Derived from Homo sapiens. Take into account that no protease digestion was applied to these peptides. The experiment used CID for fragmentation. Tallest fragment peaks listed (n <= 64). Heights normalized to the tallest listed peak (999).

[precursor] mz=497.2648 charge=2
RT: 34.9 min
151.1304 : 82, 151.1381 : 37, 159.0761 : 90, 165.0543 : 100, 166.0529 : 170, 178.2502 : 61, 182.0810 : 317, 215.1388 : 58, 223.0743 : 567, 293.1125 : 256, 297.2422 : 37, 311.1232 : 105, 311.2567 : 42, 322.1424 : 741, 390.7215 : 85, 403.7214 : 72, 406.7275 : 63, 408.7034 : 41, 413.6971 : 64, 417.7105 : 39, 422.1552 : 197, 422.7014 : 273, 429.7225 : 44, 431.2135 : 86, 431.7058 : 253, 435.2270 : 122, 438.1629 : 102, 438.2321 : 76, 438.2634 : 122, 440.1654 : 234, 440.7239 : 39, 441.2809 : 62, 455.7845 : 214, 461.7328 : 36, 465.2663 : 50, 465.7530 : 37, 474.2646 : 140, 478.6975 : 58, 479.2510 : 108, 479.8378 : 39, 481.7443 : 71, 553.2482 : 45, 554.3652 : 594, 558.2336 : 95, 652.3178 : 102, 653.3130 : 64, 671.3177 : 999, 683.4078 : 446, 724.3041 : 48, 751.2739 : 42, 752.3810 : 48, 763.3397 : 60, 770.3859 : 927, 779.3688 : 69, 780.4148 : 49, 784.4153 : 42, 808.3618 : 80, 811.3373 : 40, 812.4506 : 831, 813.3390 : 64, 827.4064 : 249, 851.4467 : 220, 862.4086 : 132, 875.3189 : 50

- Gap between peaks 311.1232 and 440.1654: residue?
  Taking the difference yields 129.0422, in agreement with glutamate (E), residue mass 129.0426.

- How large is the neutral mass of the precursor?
  The expression (m/z − 1.00728) × 2 evaluates to 992.515 Da.

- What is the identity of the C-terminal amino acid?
  Tyrosine, written Y.

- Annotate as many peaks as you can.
  182.0810,y1 +Y
311.1232,y2 +E
440.1654,y3 +E
553.2482,y4 +L
652.3178,y5 +V
780.4148,y6 +K
851.4467,y7 +A
441.2809,b5
554.3652,b6 +L
683.4078,b7 +E
812.4506,b8 +E
406.7275,b8(2+)
293.1125,y2-18
422.1552,y3-18
417.7105,y7-17(2+)

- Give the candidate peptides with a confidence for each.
  AAAKVLEEY
Match confidence: 99%

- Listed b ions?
  b5, b6, b7 and b8.

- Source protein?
  Serine palmitoyltransferase 2 (SPTLC2, O15270), residues 191 to 199.